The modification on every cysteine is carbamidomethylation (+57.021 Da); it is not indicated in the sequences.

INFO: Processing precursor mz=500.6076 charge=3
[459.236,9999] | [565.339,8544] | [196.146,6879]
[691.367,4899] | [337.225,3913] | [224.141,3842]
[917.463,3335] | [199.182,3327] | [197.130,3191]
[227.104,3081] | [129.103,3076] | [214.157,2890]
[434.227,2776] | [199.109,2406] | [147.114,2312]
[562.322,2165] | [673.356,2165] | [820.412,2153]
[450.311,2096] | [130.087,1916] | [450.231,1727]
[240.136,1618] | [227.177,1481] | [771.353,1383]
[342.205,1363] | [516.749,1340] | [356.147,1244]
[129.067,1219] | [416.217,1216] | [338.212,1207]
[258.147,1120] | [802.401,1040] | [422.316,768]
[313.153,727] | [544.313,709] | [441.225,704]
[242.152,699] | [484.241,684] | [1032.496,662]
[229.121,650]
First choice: QILLDPEEKGTEK, probability 0.99
Precursor mass error: +8.7 ppm
Peaks accounted for:
mz,ion
459.236,y8²⁺
565.339,b5-H2O
691.367,y6
337.225,b3-H2O
224.141,b2-H2O
917.463,y8
199.182,internal IL-CO
227.104,internal PE
129.103,y1-H2O
214.157,a2
434.227,y4
199.109,internal PE-CO
147.114,y1
562.322,y5
673.356,y6-H2O
820.412,y7
450.311,b4-H2O
130.087,y1-NH3
450.231,y8-H2O²⁺
227.177,internal IL
342.205,internal LLD
516.749,y9²⁺
356.147,internal PEE
416.217,y4-H2O
338.212,b3-NH3
258.147,y2-H2O
802.401,y7-H2O
544.313,y5-H2O
242.152,b2
484.241,internal PEEK
1032.496,y9
229.121,internal LD

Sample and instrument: Species of origin: Homo sapiens. Which fragmentation method? HCD.